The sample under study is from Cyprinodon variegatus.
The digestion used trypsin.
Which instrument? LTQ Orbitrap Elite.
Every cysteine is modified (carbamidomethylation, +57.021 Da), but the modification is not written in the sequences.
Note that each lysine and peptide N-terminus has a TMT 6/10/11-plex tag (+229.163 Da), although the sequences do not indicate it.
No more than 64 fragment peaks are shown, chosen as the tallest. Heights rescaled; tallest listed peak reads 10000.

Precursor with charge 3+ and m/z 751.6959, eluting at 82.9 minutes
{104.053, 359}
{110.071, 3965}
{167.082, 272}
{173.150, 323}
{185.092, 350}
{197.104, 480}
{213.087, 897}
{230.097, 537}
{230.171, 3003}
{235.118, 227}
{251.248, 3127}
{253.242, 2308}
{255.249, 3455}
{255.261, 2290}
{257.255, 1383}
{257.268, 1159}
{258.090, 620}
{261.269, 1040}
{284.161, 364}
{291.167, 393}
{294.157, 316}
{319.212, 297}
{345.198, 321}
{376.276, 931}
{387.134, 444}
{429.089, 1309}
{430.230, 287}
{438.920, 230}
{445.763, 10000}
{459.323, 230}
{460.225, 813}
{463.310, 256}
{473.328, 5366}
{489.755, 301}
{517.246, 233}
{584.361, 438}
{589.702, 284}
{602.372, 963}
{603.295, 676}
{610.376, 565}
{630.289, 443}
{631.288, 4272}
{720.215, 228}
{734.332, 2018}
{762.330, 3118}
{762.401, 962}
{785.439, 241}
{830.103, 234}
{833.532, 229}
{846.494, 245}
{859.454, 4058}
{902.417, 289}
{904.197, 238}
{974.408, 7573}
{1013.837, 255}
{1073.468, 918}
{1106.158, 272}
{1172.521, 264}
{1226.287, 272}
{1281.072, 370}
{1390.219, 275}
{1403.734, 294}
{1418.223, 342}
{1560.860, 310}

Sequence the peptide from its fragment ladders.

At charge 3+, a precursor m/z of 751.6959 gives a neutral mass of 2252.066 Da.

For the y series, read from the C-terminus and start from water plus a proton (19.018):
y1 376.276: +357.258 = K(+229.16)
y2 473.328: +97.052 = P
y3 602.372: +129.044 = E
y4 762.401: +160.029 = C(+57.02)
y5 859.454: +97.053 = P
From the last y ion to the whole peptide (MH+): 1393.62 = an unassigned stretch

b series read N-terminus first; origin at a proton (1.007):
b1 345.198: +344.191 = D with the terminal +229.16
b2 460.225: +115.027 = D
b3 517.246: +57.021 = G
b4 631.288: +114.042 = N
b5 762.330: +131.042 = M
b7 974.408: +212.078 = tentatively D + P, order unknown
b8 1073.468: +99.060 = V

Joining the ladders at b 1073.468 and y 859.454: 321.16 = an unassigned stretch

What the steps support is DDGNM<gap 212.078>V<gap 321.16>PCEPK; they leave the rest open.

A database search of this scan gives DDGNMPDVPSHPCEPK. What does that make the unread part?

- PD: calculated 212.080, observed 212.078
- PSH: calculated 321.144, observed 321.16
Whole peptide: calculated 2252.061 Da, measured 2252.066.

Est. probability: 0.99
Annotation: 104.053 = imm M, 110.071 = imm H, 167.082 = int PS-H2O, 185.092 = int PS, 213.087 = int PD, 230.097 = int PC-CO, 230.171 = tag ion, 235.118 = int HP, 258.090 = int PC, 284.161 = int VPS, 345.198 = b(1)+, 376.276 = y(1)+, 387.134 = int PCE, 430.230 = y(5)++, 460.225 = b(2)+, 473.328 = y(2)+, 489.755 = y(6)-H2O++, 517.246 = b(3)+, 584.361 = y(3)-H2O+, 602.372 = y(3)+, 603.295 = a(4)+, 631.288 = b(4)+, 734.332 = a(5)+, 762.330 = b(5)+, 762.401 = y(4)+, 859.454 = y(5)+, 974.408 = b(7)+, 1073.468 = b(8)+